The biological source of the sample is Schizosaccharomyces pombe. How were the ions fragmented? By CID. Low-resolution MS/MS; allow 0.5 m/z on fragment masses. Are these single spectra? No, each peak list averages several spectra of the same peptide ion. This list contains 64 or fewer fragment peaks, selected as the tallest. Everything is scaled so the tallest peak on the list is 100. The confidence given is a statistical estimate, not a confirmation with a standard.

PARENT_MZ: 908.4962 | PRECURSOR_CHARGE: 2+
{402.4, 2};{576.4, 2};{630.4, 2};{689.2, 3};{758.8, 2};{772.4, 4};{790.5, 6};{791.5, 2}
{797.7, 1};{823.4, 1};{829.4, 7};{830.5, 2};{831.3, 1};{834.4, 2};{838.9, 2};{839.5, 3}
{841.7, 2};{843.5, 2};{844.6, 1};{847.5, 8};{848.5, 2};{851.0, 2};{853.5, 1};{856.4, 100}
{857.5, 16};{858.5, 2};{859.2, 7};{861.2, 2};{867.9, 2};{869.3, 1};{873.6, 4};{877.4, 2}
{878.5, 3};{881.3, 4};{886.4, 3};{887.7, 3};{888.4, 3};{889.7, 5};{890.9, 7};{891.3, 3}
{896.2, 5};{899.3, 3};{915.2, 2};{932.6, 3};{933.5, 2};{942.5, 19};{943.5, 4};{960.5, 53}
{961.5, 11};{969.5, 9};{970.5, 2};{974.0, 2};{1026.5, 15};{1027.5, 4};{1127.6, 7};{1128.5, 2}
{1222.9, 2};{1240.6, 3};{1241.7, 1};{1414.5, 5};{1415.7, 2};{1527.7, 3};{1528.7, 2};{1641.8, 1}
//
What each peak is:
y7: 856.4
b9: 960.5
b9-H2O: 942.5
y7 13C: 857.5
y9: 1026.5
b9 13C: 961.5
y8: 969.5
b8: 847.5
b8-H2O: 829.4
y10: 1127.6
b7: 790.5
b7-H2O: 772.4
b9-H2O 13C: 943.5
y9 13C: 1027.5
b14: 1527.7
b6: 689.2
y11: 1240.6
a9: 932.6
y7-NH3: 839.5
y3: 402.4
b7 13C: 791.5
b5: 576.4
b8 13C: 848.5
y8 13C: 970.5
y5: 630.4
b14 13C: 1528.7
y10 13C: 1128.5
b8-H2O 13C: 830.5
b15: 1641.8
y11 13C: 1241.7
Putative peptide: AVEYLLTGIPEDILNR (confidence 0.99)
Modifications: none | Molecular formula: C82H134N20O26 | Theoretical neutral mass: 1814.9778 Da | Bonds covered: 9 of 15